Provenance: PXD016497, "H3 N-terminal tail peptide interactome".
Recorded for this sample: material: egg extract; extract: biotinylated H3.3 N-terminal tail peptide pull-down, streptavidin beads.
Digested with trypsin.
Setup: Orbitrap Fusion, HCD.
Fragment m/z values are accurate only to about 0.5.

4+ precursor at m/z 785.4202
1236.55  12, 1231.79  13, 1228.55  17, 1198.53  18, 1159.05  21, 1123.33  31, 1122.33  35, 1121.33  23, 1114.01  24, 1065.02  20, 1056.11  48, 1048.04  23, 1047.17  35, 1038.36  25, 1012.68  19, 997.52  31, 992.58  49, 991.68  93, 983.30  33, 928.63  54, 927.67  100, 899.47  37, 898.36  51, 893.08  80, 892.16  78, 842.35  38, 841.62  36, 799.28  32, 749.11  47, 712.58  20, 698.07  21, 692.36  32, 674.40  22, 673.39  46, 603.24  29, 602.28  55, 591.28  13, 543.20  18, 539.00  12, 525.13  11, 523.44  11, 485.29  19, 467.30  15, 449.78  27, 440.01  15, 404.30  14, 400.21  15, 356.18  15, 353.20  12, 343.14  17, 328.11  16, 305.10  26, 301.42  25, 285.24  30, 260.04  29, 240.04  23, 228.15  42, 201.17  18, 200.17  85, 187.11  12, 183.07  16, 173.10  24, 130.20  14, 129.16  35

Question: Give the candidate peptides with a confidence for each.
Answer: NLGAEAQDVMQQATNAILRGGTILAPTVSAK - confident

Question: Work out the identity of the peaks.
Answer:
305.10  y3
404.30  y4
602.28  y6
673.39  y7
899.47  y9
692.36  y14++
749.11  y15++
523.44  y16+++
841.62  y17++
892.16  y18++
927.67  y19++
991.68  y20++
1121.33  y22++
1228.55  y24++
228.15  b2
285.24  b3
356.18  b4
485.29  b5
799.28  b8
898.36  b9
328.11  a4
200.17  a2 or y2-H2O
603.24  y6 13C
674.40  y7 13C

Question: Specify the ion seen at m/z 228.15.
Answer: The m/z 228.15 peak is b2, meaning the first 2 residues (NL), charge 1+.

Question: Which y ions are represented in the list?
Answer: y3, y4, y6, y7, y9, y14, y15, y16, y17, y18, y19, y20, y22 and y24.